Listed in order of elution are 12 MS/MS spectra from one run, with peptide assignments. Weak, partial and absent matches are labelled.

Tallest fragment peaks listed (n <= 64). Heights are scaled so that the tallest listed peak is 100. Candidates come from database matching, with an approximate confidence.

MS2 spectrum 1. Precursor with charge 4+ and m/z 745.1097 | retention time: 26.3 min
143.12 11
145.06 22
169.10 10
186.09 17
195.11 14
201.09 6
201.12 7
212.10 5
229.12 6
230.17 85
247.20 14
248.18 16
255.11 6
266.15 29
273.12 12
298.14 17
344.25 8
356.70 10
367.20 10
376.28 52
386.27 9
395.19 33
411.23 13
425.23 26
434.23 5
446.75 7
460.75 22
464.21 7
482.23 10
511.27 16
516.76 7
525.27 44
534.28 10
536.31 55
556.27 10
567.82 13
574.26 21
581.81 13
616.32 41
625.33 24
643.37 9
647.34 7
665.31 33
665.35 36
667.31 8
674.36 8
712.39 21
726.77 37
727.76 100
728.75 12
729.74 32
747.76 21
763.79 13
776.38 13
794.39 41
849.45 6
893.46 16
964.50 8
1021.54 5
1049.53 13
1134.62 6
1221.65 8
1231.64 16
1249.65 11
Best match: (tmt)-REQS(ph)HAEISPPAESGQAVEEC(cam)K(tmt) [99%]
Mods: a TMT 6/10/11-plex tag on the N-terminus, phosphorylation on S4, carbamidomethylation on C21 and a TMT 6/10/11-plex tag on K22; Precursor mass error: +1.4 ppm; Taxon: Homo sapiens; Precursor neutral mass: 2976.410 Da
Fragment annotation: 145.06 is int(SG), 169.10 is int(PA), 186.09 is int(GQ), 195.11 is int(PP), 201.09 is int(AE), 201.12 is int(IS), 229.12 is int(VE), 230.17 is tag ion, 255.11 is int(SGQ-H2O), 266.15 is int(PPA), 273.12 is int(SGQ), 298.14 is int(PAE), 356.70 is b4-H3PO4++, 376.28 is y1, 386.27 is b1, 395.19 is int(PPAE), 425.23 is b5-H3PO4++, 460.75 is b6-H3PO4++, 482.23 is b10+++, 525.27 is b7-H3PO4++, 536.31 is y2, 574.26 is b7++, 581.81 is b8-H3PO4++, 625.33 is b9-H3PO4++, 643.37 is b3, 647.34 is y3-H2O, 665.31 is b9-H2O++, 665.35 is y3, 712.39 is b4-H3PO4, 776.38 is y4-H2O, 794.39 is y4, 849.45 is b5-H3PO4, 893.46 is y5, 964.50 is y6, 1049.53 is b7-H3PO4, 1249.65 is b9-H3PO4

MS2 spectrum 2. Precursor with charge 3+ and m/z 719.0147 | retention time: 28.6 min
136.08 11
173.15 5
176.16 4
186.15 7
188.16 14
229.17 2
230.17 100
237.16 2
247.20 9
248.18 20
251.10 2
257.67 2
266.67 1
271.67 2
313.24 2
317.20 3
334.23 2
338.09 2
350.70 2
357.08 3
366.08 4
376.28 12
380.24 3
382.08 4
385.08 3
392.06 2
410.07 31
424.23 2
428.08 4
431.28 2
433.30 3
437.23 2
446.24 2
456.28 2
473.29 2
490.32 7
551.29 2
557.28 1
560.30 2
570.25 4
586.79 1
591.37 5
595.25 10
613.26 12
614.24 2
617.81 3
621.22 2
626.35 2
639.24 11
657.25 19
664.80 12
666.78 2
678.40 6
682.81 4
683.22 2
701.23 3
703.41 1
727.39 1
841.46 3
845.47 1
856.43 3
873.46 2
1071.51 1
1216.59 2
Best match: (tmt)-SRS(ph)TTELDDYSTNK(tmt) [70%] / (tmt)-SRSTT(ph)ELDDYSTNK(tmt) [15%] / (tmt)-SRST(ph)TELDDYSTNK(tmt) [10%]
Taxon: Homo sapiens; Precursor neutral mass: 2154.022 Da
Fragment annotation for the leading candidate: 136.08 is Imm-Y, 230.17 is tag ion, 237.16 is b2++, 271.67 is b3-H3PO4++, 317.20 is b1, 376.28 is y1, 437.23 is b6-H3PO4++, 456.28 is b2-NH3, 473.29 is y2-NH3, 490.32 is y2, 551.29 is b8-H3PO4++, 591.37 is y3, 678.40 is y4, 841.46 is y5, 873.46 is b6-H3PO4, 1071.51 is y7, 1216.59 is b9-H3PO4

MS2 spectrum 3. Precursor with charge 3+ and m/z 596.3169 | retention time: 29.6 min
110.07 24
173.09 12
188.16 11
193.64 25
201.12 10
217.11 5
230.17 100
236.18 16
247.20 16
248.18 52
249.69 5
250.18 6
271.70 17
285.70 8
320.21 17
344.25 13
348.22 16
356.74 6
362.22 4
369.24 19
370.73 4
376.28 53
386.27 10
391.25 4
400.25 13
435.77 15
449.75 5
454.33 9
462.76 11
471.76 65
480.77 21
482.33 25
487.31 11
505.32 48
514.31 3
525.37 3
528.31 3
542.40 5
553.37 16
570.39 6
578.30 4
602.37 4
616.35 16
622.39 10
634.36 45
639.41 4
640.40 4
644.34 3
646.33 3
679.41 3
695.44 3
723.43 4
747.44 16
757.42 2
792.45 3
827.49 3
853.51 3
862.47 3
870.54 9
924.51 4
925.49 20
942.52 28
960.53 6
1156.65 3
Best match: (tmt)-RLAS(ph)TSDIEEK(tmt) [90%] / (tmt)-RLAST(ph)SDIEEK(tmt) [5%]
Mods: a TMT 6/10/11-plex tag on the N-terminus, phosphorylation on S4 and a TMT 6/10/11-plex tag on K11; Precursor mass error: +0.5 ppm; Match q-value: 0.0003; Taxon: Homo sapiens; Precursor neutral mass: 1785.929 Da
Fragment annotation for the leading candidate: 193.64 is b1++, 230.17 is tag ion, 250.18 is b2++, 285.70 is b3++, 320.21 is b4-H3PO4++, 370.73 is b5-H3PO4++, 376.28 is y1, 386.27 is b1, 471.76 is b7-H3PO4++, 482.33 is b2-NH3, 487.31 is y2-H2O, 505.32 is y2, 528.31 is b8-H3PO4++, 542.40 is a3, 553.37 is b3-NH3, 570.39 is b3, 616.35 is y3-H2O, 634.36 is y3, 639.41 is b4-H3PO4, 747.44 is y4, 827.49 is b6-H3PO4, 862.47 is y5, 942.52 is b7-H3PO4

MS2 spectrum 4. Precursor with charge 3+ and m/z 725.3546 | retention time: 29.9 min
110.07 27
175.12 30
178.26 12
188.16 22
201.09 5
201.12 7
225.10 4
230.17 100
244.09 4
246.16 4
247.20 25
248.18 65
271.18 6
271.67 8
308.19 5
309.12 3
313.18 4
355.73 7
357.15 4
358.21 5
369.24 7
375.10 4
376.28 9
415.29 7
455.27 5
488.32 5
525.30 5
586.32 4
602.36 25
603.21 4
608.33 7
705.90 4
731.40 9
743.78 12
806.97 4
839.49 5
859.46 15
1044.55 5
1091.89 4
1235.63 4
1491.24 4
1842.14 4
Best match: (tmt)-RSS(ph)M(ox)IETGQGAEGGLSLR [45%] / (tmt)-RS(ph)SM(ox)IETGQGAEGGLSLR [35%] / (tmt)-RSSM(ox)IET(ph)GQGAEGGLSLR [10%]
Taxon: Homo sapiens; Precursor neutral mass: 2173.042 Da
Fragment annotation for the leading candidate: 175.12 is y1, 230.17 is tag ion, 244.09 is int(EGG), 271.18 is y2-NH3, 271.67 is b3-H3PO4++, 358.21 is y3-NH3, 488.32 is y4, 602.36 is y6, 731.40 is y7, 859.46 is y9, 1044.55 is y11

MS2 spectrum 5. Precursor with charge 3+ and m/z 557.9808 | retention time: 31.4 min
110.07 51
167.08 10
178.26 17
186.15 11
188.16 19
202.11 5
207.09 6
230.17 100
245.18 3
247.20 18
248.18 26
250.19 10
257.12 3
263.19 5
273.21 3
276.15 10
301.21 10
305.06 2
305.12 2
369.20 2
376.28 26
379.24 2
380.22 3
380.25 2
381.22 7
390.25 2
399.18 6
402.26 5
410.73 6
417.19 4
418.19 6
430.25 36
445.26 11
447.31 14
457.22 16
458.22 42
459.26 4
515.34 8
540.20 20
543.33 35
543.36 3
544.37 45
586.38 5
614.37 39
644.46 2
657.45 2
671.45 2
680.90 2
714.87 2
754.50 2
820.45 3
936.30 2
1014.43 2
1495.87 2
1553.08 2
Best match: (tmt)-AELAHS(ph)PLPAK(tmt) [99%]
Mods: a TMT 6/10/11-plex tag on the N-terminus, phosphorylation on S6 and a TMT 6/10/11-plex tag on K11; Precursor mass error: +2.6 ppm; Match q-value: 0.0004; Taxon: Homo sapiens; Precursor neutral mass: 1670.921 Da
Fragment annotation: 110.07 is Imm-H, 230.17 is tag ion, 273.21 is a1, 301.21 is b1, 305.06 is int(HS(ph)), 376.28 is y1, 402.26 is a2, 410.73 is b6-H3PO4++, 430.25 is b2, 447.31 is y2, 459.26 is b7-H3PO4++, 515.34 is a3, 543.33 is b3, 544.37 is y3, 586.38 is a4, 614.37 is b4, 657.45 is y4, 754.50 is y5, 820.45 is b6-H3PO4

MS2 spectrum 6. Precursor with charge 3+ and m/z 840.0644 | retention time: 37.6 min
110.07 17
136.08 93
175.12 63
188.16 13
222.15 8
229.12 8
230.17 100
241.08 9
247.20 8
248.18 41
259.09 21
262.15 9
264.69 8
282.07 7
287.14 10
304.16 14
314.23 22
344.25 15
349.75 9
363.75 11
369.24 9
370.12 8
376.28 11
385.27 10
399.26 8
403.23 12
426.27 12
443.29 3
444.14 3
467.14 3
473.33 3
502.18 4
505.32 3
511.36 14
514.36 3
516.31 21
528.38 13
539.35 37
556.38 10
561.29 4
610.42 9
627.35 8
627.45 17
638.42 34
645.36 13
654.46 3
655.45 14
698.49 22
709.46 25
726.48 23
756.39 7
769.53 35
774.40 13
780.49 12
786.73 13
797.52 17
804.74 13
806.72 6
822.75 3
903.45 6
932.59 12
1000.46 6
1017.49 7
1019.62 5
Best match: (tmt)-RGLVAAYSGDS(ph)DNEEELVER [65%] / (tmt)-RGLVAAYS(ph)GDSDNEEELVER [30%] / (tmt)-RGLVAAY(ph)SGDSDNEEELVER [5%]
Taxon: Homo sapiens; Precursor neutral mass: 2517.171 Da
Fragment annotation for the leading candidate: 136.08 is Imm-Y, 175.12 is y1, 222.15 is b2++, 229.12 is int(VE), 230.17 is tag ion, 241.08 is int(EE-H2O), 259.09 is int(EE), 287.14 is y2-NH3, 304.16 is y2, 363.75 is b5++, 399.26 is b6++, 403.23 is y3, 426.27 is b2-NH3, 443.29 is b2, 502.18 is int(NEEE), 516.31 is y4, 528.38 is a3, 539.35 is b3-NH3, 556.38 is b3, 627.35 is y5-H2O, 627.45 is a4, 638.42 is b4-NH3, 645.36 is y5, 655.45 is b4, 698.49 is a5, 709.46 is b5-NH3, 726.48 is b5, 756.39 is y6-H2O, 769.53 is a6, 774.40 is y6, 780.49 is b6-NH3, 797.52 is b6, 903.45 is y7, 1000.46 is y8-NH3, 1017.49 is y8

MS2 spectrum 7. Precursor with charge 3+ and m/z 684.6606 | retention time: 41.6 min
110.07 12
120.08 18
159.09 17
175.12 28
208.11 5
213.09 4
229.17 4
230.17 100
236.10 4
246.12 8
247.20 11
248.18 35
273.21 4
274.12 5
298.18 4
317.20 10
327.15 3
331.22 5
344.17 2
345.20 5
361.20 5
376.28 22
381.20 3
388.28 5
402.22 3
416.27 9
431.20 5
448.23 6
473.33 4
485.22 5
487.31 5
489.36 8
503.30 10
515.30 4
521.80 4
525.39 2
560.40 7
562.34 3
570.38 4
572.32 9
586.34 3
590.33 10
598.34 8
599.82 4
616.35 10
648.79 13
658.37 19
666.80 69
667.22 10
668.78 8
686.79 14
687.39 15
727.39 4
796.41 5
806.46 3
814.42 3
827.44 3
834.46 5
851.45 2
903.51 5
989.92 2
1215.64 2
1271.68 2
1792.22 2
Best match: (tmt)-SVSSLS(ph)NRSS(ph)PLSWR [80%] / (tmt)-SVSSLS(ph)NRS(ph)SPLSWR [5%]
Taxon: Homo sapiens; Precursor neutral mass: 2050.960 Da
Fragment annotation for the leading candidate: 159.09 is Imm-W, 175.12 is y1, 230.17 is tag ion, 298.18 is int(PLS), 317.20 is b1, 344.17 is y2-NH3, 361.20 is y2, 388.28 is a2, 416.27 is b2, 431.20 is y3-NH3, 448.23 is y3, 503.30 is b3, 521.80 is b8-H3PO4++, 562.34 is a4, 572.32 is b4-H2O, 590.33 is b4, 658.37 is y5, 727.39 is y6-H3PO4, 814.42 is y7-H3PO4

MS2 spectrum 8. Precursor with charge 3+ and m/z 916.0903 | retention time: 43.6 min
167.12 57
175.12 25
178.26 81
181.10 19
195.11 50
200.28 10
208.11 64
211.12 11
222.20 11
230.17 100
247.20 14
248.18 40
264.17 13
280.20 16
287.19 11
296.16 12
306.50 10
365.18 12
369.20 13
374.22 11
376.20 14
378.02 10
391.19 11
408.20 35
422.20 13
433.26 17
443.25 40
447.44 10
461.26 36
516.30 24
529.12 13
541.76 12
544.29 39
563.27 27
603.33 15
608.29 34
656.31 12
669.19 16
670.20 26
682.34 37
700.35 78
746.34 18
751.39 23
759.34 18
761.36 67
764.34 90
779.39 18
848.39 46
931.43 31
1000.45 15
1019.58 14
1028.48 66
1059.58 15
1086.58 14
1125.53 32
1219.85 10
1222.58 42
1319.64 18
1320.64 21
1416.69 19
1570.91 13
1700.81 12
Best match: (tmt)-GSSM(ox)SS(ph)PPPLPPPPPM(ox)SPSWSER [70%] / (tmt)-GSSM(ox)S(ph)SPPPLPPPPPM(ox)SPSWSER [20%]
Taxon: Homo sapiens; Precursor neutral mass: 2745.249 Da
Fragment annotation for the leading candidate: 175.12 is y1, 230.17 is tag ion, 287.19 is b1, 374.22 is b2, 391.19 is y3, 433.26 is a3, 443.25 is b3-H2O, 461.26 is b3, 544.29 is b4-CH4SO, 608.29 is b4, 761.36 is y6, 764.34 is b6-H3PO4, 848.39 is y7, 931.43 is y8-CH4SO, 1028.48 is y9-CH4SO, 1125.53 is y10-CH4SO, 1222.58 is y11-CH4SO, 1319.64 is y12-CH4SO, 1320.64 is y12-CH4SO isotope, 1416.69 is y13-CH4SO

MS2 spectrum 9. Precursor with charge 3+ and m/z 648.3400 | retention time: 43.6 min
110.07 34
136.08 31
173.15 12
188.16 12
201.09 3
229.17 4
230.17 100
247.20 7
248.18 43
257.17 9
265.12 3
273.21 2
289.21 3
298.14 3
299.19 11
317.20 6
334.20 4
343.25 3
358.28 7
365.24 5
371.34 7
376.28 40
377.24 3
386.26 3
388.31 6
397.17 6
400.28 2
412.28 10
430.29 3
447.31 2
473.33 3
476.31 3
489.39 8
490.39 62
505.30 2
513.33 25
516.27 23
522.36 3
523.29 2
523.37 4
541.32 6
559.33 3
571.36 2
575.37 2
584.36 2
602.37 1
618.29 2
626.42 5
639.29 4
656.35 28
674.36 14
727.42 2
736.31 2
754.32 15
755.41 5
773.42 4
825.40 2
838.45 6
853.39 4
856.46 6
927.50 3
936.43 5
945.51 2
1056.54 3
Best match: (tmt)-S(ph)LEDVTAEYIHK(tmt) [90%]
Mods: a TMT 6/10/11-plex tag on the N-terminus, phosphorylation on S1 and a TMT 6/10/11-plex tag on K12; Precursor mass error: +6.5 ppm; Taxon: Homo sapiens; Precursor neutral mass: 1941.998 Da
Fragment annotation: 110.07 is Imm-H, 136.08 is Imm-Y, 230.17 is tag ion, 257.17 is y2++, 376.28 is y1, 397.17 is b1, 412.28 is b2-H3PO4, 513.33 is y2, 541.32 is b3-H3PO4, 626.42 is y3, 639.29 is b3, 656.35 is b4-H3PO4, 736.31 is b4-H2O, 754.32 is b4, 755.41 is b5-H3PO4, 825.40 is a5, 853.39 is b5, 856.46 is b6-H3PO4, 927.50 is b7-H3PO4, 936.43 is b6-H2O, 1056.54 is b8-H3PO4

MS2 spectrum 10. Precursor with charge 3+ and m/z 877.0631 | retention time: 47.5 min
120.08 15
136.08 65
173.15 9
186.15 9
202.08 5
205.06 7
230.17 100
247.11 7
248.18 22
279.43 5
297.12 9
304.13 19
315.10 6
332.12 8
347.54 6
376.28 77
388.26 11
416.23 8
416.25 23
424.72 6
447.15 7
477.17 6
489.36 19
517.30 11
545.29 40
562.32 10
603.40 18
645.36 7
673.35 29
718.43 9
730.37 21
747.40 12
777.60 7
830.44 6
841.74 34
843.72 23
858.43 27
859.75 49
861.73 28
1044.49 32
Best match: (tmt)-WEQGQADYM(ox)GADS(ph)FDNIK(tmt) [60%] / (tmt)-WEQGQADY(ph)M(ox)GADSFDNIK(tmt) [40%]
Taxon: Homo sapiens; Precursor neutral mass: 2628.167 Da
Fragment annotation for the leading candidate: 120.08 is Imm-F, 136.08 is Imm-Y, 205.06 is int(M(ox)G), 230.17 is tag ion, 376.28 is y1, 388.26 is a1, 416.25 is b1, 489.36 is y2, 517.30 is a2, 545.29 is b2, 603.40 is y3, 645.36 is a3, 673.35 is b3, 718.43 is y4, 730.37 is b4, 830.44 is a5, 858.43 is b5, 1044.49 is b7

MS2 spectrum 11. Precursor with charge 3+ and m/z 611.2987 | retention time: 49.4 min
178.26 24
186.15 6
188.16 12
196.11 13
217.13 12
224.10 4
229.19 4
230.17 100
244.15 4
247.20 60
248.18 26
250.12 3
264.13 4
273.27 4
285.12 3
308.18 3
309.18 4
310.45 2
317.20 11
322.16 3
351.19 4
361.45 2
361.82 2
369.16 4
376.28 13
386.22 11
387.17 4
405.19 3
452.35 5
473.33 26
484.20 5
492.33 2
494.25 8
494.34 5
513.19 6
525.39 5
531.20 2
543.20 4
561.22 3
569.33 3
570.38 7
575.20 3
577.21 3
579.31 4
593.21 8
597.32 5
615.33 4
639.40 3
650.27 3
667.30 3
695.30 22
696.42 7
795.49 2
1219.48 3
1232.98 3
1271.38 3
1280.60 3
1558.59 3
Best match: (tmt)-SS(ph)PNPFVGS(ph)PPK(tmt) [99%]
Mods: a TMT 6/10/11-plex tag on the N-terminus, phosphorylation on S2, phosphorylation on S9 and a TMT 6/10/11-plex tag on K12; Precursor mass error: +1.0 ppm; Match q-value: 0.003; Taxon: Homo sapiens; Precursor neutral mass: 1830.874 Da
Fragment annotation: 230.17 is tag ion, 317.20 is b1, 376.28 is y1, 386.22 is b2-H3PO4, 473.33 is y2, 484.20 is b2, 570.38 is y3, 597.32 is b4-H3PO4, 639.40 is y4-H3PO4, 667.30 is a4, 695.30 is b4, 696.42 is y5-H3PO4, 795.49 is y6-H3PO4

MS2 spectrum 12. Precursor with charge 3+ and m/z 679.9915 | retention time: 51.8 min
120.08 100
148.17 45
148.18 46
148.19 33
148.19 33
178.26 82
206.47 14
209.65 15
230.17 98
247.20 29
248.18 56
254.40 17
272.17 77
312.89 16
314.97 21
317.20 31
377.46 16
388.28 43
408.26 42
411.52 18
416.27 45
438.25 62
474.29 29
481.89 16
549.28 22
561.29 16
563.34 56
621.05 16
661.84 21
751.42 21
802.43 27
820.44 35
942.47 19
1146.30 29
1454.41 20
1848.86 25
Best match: (tmt)-SVFTSSLFQM(ox)EPS(ph)PR [90%]
Mods: a TMT 6/10/11-plex tag on the N-terminus, oxidation on M10 and phosphorylation on S13; Precursor mass error: +2.2 ppm; Taxon: Homo sapiens; Precursor neutral mass: 2036.953 Da
Fragment annotation: 120.08 is Imm-F, 230.17 is tag ion, 272.17 is y2, 317.20 is b1, 388.28 is a2, 416.27 is b2, 438.25 is y4-H3PO4, 563.34 is b3, 751.42 is b5, 820.44 is b6-H2O

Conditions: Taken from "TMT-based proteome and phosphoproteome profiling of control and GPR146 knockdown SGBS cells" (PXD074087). The biological material was derived from Homo sapiens. The study asks how the orphan receptor GPR146 shapes protein abundance and phosphorylation signalling in human SGBS preadipocytes. Control and GPR146 knockdown cells (three replicates each) were multiplexed with TMT6plex and analysed as total proteome input and as TiO2-enriched phosphopeptides, each fractionated by high-pH reversed phase. Experimental condition: strain: SGBS; material: preadipocyte cells; extract: TiO2-enriched phosphopeptides; multiplexed conditions: control and GPR146 knockdown, 3 replicates each. Peptides were generated by digestion with trypsin. Which instrument and fragmentation? Orbitrap Fusion Lumos and HCD.